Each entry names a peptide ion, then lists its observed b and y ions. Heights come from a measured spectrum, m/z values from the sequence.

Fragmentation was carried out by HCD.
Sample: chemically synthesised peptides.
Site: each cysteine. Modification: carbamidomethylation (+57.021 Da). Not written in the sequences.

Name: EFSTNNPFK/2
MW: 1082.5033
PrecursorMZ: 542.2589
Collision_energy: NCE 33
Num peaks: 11
147.113 330 y(1)
277.118 67 b(2)
294.181 184 y(2)
360.687 25 y(6)²⁺
391.234 744 y(3)
404.203 16 y(7)²⁺
505.277 249 y(4)
619.320 415 y(5)
720.367 396 y(6)
807.400 999 y(7)
954.468 32 y(8)

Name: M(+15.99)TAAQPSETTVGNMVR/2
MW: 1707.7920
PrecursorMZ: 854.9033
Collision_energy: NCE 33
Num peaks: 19
175.119 53 y(1)
249.090 280 b(2)
274.187 11 y(2)
320.127 140 b(3)
391.165 134 b(4)
405.228 8 y(3)
519.223 40 b(5)
576.292 76 y(5)
595.795 24 y(11)²⁺
675.361 29 y(6)
776.408 36 y(7)
877.456 81 y(8)
1006.499 30 y(9)
1093.531 63 y(10)
1190.583 999 y(11)
1318.642 108 y(12)
1389.679 137 y(13)
1460.716 49 y(14)
1561.764 11 y(15)

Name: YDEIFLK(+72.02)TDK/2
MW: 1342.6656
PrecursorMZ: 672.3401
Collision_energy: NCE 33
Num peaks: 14
147.113 170 y(1)
262.140 93 y(2)
279.098 742 b(2)
363.187 301 y(3)
408.140 547 b(3)
412.232 22 y(6)²⁺
521.224 40 b(4)
563.304 447 y(4)
668.293 18 b(5)
676.388 372 y(5)
823.456 999 y(6)
936.540 259 y(7)
1065.583 298 y(8)
1180.610 239 y(9)

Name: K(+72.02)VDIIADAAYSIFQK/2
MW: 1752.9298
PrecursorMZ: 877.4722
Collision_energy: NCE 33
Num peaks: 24
147.113 58 y(1)
275.171 69 y(2)
300.192 375 b(2)
414.229 13 b(7)²⁺
415.219 999 b(3)
422.240 286 y(3)
528.303 206 b(4)
535.324 121 y(4)
622.356 218 y(5)
641.387 24 b(5)
712.424 10 b(6)
777.414 13 y(14)²⁺
785.419 135 y(6)
827.451 13 b(7)
856.456 108 y(7)
898.488 14 b(8)
927.493 121 y(8)
969.525 14 b(9)
1042.520 145 y(9)
1113.557 369 y(10)
1226.642 282 y(11)
1339.726 50 y(12)
1454.753 209 y(13)
1553.821 24 y(14)